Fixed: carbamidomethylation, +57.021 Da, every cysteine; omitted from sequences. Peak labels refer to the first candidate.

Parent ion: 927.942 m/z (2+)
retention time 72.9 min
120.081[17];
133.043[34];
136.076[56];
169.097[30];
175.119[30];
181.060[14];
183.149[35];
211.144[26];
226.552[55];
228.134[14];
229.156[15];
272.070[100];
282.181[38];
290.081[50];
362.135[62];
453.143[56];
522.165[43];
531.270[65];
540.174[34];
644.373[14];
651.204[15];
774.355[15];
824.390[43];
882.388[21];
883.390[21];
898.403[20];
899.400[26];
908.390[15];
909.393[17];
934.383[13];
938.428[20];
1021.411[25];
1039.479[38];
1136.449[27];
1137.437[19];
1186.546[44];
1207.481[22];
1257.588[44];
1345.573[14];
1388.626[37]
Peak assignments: {"y1": 175.119, "y7": 824.390, "y8": 938.428, "y9": 1039.479, "y10": 1186.546, "y11": 1257.588, "y12": 1388.626, "internal-PAL": 282.181, "imm(F)": 120.081, "imm(Y)": 136.076}
Match: NAPALMAFTNPSTNSYR (strong, 90%)
Modifications: none; Theoretical neutral mass: 1853.8730 Da; Explained intensity: 29%; Cleavages seen: 7 of 16; Protein: Type I glutamate--ammonia ligase (glnA, A0ABX5QTI6); Taxon: Fervidobacterium changbaicum

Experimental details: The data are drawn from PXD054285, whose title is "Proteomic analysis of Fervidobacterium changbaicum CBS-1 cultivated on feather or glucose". The sample analysed here came from Fervidobacterium changbaicum. For digestion, trypsin was used. The mass spectrometer used for acquisition was Orbitrap Exploris 480.